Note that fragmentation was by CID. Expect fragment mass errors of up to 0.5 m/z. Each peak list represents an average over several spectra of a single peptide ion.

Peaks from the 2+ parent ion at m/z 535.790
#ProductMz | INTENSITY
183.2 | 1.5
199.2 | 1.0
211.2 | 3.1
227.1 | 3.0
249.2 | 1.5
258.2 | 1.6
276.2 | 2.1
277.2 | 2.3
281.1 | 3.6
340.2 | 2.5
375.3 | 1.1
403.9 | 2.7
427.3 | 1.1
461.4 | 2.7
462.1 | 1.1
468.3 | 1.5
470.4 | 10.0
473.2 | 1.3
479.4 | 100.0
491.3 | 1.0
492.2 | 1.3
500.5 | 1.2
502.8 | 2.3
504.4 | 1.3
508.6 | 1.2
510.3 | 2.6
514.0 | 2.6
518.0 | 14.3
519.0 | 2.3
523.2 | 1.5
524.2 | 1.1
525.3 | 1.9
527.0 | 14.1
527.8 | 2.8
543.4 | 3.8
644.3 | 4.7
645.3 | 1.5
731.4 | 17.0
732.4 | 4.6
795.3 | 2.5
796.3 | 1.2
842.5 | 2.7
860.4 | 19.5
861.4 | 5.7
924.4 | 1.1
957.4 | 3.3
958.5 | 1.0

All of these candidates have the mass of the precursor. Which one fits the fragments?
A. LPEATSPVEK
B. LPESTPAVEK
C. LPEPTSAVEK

LPESTPAVEK, option B.

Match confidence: high
Explained peaks: 211.2 = b2, 276.2 = y2, 340.2 = b3, 470.4 = y9-H2O++, 479.4 = y9++, 510.3 = b5-H2O, 527.0 = precursor-H2O++, 543.4 = y5, 644.3 = y6, 645.3 = y6 M+1, 731.4 = y7, 732.4 = y7 M+1, 795.3 = b8, 796.3 = b8 M+1, 842.5 = y8-H2O, 860.4 = y8, 861.4 = y8 M+1, 957.4 = y9, 958.5 = y9 M+1